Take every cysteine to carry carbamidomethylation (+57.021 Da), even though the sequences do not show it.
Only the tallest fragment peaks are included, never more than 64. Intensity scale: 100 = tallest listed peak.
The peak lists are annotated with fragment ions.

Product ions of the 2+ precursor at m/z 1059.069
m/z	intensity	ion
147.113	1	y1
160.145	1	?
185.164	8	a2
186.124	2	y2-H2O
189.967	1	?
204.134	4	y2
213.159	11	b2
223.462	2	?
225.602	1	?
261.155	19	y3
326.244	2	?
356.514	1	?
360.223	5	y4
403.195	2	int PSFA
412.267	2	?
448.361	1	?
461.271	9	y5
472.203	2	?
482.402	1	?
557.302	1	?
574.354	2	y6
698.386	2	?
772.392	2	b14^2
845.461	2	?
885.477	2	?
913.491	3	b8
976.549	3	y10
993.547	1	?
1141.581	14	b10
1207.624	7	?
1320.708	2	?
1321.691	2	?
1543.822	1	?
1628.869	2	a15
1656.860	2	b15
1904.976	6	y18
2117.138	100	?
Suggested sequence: LVCALERAPMPSFALTVGGK, probability 0.99
Calculated mass: 2116.1173 Da
Bonds covered: 9 of 19
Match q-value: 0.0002
Species: Nitrososphaera viennensis
Measured neutral mass: 2116.123 Da

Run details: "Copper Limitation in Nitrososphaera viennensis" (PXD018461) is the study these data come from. This one is from Nitrososphaera viennensis EN76. Recorded for this sample: strain: EN76; material: cells; treatment: copper limitation (TETA chelator); time: 13 days; extract: TRIzol protein extract. Proteolysis: trypsin. Mass spectrometer: Q Exactive Plus. These are deconvoluted peaks, so an ion of higher charge, the precursor included, can appear at its 1+ m/z.